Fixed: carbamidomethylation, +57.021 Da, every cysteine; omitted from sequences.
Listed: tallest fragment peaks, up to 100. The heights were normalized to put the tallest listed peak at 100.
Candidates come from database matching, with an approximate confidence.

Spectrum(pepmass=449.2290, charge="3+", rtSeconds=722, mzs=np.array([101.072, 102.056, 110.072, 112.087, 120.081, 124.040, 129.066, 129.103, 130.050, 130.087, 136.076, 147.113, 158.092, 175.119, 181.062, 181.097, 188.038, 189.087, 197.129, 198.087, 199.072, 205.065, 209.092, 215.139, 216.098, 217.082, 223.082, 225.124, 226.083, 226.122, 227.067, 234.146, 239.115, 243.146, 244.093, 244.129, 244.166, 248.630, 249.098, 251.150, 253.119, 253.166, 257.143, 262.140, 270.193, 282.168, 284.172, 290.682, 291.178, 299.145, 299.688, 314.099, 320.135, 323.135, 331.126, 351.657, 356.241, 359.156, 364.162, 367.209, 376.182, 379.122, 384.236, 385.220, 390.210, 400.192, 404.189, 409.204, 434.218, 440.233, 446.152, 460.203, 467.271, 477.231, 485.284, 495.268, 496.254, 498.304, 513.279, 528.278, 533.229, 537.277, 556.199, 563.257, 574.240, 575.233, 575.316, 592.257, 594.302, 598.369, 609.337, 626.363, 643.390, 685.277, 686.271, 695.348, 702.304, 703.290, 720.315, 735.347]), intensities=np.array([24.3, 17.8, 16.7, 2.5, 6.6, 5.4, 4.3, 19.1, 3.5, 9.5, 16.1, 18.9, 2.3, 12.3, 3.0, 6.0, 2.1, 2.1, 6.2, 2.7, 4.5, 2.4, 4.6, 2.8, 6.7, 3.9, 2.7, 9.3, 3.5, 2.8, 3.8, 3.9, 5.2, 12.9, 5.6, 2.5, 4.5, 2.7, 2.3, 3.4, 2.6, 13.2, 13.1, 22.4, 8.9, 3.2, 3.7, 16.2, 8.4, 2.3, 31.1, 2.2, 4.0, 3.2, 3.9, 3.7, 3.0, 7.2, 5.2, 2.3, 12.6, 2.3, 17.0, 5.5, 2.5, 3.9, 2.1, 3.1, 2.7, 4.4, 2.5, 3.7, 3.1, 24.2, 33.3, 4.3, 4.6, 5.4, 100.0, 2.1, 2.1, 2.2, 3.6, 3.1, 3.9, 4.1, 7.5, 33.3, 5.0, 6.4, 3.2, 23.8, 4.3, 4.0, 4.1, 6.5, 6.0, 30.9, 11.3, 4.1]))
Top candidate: LRNELQDTNDK
Confidence in the match: 99%
Lower-ranked matches: none in contention
Precursor error: +1.3 ppm | Intensity explained: 63% | Bond coverage: 9 of 10 | Precursor neutral mass: 1344.665 Da | Residues whose order the peaks leave open: L1-R2
Fragment matches: 101.072 (imm. Q), 102.056 (imm. E), 112.087 (imm. R-NH3), 129.103 (y1-H2O), 130.087 (y1-NH3), 147.113 (y1), 189.087 (int. DT-CO), 198.087 (int. TN-H2O), 199.072 (int. DT-H2O), 216.098 (int. TN), 217.082 (int. DT), 226.083 (int. NE-H2O), 244.093 (int. NE), 244.129 (y2-H2O), 248.630 (b4-NH3++), 253.166 (b2-NH3), 257.143 (b4++), 262.140 (y2), 270.193 (b2), 331.126 (int. DTN), 351.657 (y6-H2O++), 356.241 (a3), 359.156 (y3-NH3), 367.209 (b3-NH3), 376.182 (y3), 384.236 (b3), 400.192 (int. RNE), 446.152 (int. DTND), 460.203 (y4-NH3), 477.231 (y4), 485.284 (a4), 495.268 (b4-H2O), 496.254 (b4-NH3), 513.279 (b4), 575.233 (y5-NH3), 592.257 (y5), 598.369 (a5), 609.337 (b5-NH3), 626.363 (b5), 702.304 (y6-H2O), 703.290 (y6-NH3), 720.315 (y6)

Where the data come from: Digest: trypsin. The method of fragmentation was HCD.